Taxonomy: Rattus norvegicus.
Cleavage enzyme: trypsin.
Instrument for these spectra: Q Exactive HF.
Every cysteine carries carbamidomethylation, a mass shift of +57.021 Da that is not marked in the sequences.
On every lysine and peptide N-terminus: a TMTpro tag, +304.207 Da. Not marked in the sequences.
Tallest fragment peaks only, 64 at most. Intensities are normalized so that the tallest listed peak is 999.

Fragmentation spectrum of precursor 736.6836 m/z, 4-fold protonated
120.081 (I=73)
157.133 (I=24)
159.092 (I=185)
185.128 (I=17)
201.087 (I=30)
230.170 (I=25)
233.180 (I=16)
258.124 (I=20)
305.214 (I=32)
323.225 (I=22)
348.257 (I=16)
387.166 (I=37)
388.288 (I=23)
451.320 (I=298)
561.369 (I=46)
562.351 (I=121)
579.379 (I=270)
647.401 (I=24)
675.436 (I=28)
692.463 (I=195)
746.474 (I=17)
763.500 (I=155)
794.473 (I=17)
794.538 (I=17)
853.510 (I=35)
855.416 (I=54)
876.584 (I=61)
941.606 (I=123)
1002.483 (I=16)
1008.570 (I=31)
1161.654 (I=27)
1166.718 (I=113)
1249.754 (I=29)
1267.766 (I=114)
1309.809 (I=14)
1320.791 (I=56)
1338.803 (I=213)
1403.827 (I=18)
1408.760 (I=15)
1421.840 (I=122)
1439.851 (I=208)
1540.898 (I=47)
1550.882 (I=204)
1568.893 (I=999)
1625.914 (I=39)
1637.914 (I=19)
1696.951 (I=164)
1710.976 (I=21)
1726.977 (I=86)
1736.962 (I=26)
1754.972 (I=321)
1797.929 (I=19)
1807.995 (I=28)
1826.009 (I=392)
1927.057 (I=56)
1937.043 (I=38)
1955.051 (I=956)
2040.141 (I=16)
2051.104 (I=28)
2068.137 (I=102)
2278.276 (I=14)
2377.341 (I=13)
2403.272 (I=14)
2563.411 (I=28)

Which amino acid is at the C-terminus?
The residue is lysine (K).

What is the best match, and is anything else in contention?
GKFPQTATEWAEILALQK
ID confidence: 99%

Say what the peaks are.
b9 1568.893, b12 1955.051, b11 1826.009, b10 1754.972, y1 451.320, y2 579.379, b7 1338.803, b8 1439.851, b9-H2O 1550.882, y3 692.463, Imm-W 159.092, y4 763.500, b3 941.606, b8-H2O 1421.840, y2-NH3 562.351, b6 1267.766, b5 1166.718, b13 2068.137, a10 1726.977, Imm-F 120.081, y5 876.584, a12 1927.057, b7-H2O 1320.791, a9 1540.898, y2-H2O 561.369, b12-H2O 1937.043, int EWA 387.166, tag ion 305.214, int AE 201.087, b6-H2O 1249.754, b11-H2O 1807.995, y3-NH3 675.436, b13-NH3 2051.104, b10-H2O 1736.962, int LA-CO 157.133, int WA 258.124, int LA 185.128, y4-NH3 746.474, b2 794.538, a13 2040.141

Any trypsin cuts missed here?
The count is 1, after K2.

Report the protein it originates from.
Protein Aster-A (Gramd1a, Q3KR56), residues 653 to 670.

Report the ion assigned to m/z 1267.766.
Peak at m/z 1267.766, assigned b6: the first 6 residues (GKFPQT), charge 1+.

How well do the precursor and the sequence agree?
Calculation gives m/z 736.6836, hence an error of +0.1 ppm.